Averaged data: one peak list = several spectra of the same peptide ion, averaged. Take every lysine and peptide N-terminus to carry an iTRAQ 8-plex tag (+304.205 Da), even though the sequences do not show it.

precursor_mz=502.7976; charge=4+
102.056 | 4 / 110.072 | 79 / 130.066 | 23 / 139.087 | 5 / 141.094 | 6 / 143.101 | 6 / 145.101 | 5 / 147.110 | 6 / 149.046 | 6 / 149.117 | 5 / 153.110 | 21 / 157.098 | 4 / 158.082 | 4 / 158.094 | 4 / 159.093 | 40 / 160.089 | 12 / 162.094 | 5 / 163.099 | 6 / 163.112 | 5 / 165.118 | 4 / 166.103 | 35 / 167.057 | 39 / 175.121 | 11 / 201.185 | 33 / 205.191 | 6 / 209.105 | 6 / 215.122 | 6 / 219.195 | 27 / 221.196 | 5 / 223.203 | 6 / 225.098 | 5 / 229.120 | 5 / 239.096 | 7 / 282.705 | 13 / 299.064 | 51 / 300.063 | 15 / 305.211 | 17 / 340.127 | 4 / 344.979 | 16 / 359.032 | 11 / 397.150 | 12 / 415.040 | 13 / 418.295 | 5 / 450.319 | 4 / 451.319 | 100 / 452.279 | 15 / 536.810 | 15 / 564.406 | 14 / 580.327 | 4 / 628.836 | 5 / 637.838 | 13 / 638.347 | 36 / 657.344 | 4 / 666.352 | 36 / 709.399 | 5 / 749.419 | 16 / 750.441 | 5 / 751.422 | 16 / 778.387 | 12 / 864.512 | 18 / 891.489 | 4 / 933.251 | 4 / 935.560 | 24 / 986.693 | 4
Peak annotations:
| m/z | ion |
|---|---|
| 451.319 | y1 |
| 564.406 | y2 |
| 282.705 | y2++ |
| 452.279 | b1 |
| 638.347 | b3 |
| 751.422 | b4 |
| 864.512 | b5 |
| 935.560 | b6 |
| 536.810 | b7++ |
| 580.327 | b8++ |
| 637.838 | b9++ |
| 666.352 | b10++ |
| 628.836 | b9-H2O++ |
| 657.344 | b10-H2O++ |
| 209.105 | int. AH |
| 225.098 | int. HS |
| 229.120 | int. DL |
| 340.127 | int. HSD |
| 397.150 | int. HSDG |
| 110.072 | imm(H) |
| 305.211 | cleaved tag |
Candidate: FADLLAHSDGLIK
Reliability: 0.99
Alternative assignments: -
PTMs: only the fixed ones
Calculated monoisotopic mass: 2007.1614 Da
Explained intensity: 46%
Bond coverage: 11 of 12
Protein: Glutaredoxin 2 (grxB, P0AC59)
Position in protein: 133-145
Taxon: Escherichia coli

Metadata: Material from Escherichia coli was analysed. Fragmentation = HCD.